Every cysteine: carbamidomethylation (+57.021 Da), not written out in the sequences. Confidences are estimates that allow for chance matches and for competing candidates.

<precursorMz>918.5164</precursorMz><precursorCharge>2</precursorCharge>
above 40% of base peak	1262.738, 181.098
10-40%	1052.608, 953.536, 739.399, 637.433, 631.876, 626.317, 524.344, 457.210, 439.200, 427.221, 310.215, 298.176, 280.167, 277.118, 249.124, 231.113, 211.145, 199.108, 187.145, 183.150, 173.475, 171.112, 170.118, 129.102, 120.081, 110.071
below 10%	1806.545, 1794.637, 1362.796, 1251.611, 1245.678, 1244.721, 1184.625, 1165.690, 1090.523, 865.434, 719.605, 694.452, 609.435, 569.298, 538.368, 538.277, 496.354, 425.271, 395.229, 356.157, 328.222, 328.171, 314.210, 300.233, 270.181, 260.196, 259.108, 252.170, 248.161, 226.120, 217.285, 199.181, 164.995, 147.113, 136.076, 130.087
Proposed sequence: EFPTVPLVK(+86.04)LGSSFTK (90%)
Modified residues: hydroxyisobutyrylation on K9
Calculated monoisotopic mass: 1835.0081 Da
Mass error: +5.5 ppm
Bonds covered: 11 of 15
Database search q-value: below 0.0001
Source protein: UTP--glucose-1-phosphate uridylyltransferase (Ugp2, Q91ZJ5)
Residues: 423-438
Observed mass: 1835.018 Da
Order not fixed by the main ion series: E1-F2, P3-V5
Peak annotations: 120.081: imm F | 129.102: y1-H2O+ | 130.087: y1-NH3+ | 147.113: y1+ | 248.161: y2+ | 249.124: a2+ | 259.108: b2-H2O+ | 277.118: b2+ | 280.167: PTV-H2O internal | 298.176: PTV internal | 310.215: VPL internal | 356.157: b3-H2O+ | 395.229: y3+ | 457.210: b4-H2O+ | 524.344: PLVK(+86.04) internal | 569.298: y5+ | 626.317: y6+ | 631.876: y11++ | 637.433: PLVK(+86.04)L internal | 694.452: PLVK(+86.04)LG internal | 739.399: y7+ | 953.536: y8+ | 1052.608: y9+ | 1165.690: y10+ | 1244.721: y11-H2O+ | 1262.738: y11+

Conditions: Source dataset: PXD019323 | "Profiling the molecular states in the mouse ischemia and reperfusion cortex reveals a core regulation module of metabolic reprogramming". Source species: Mus musculus. Peptides were generated by digestion with trypsin. Note that the data were acquired on Q Exactive Plus with HCD fragmentation.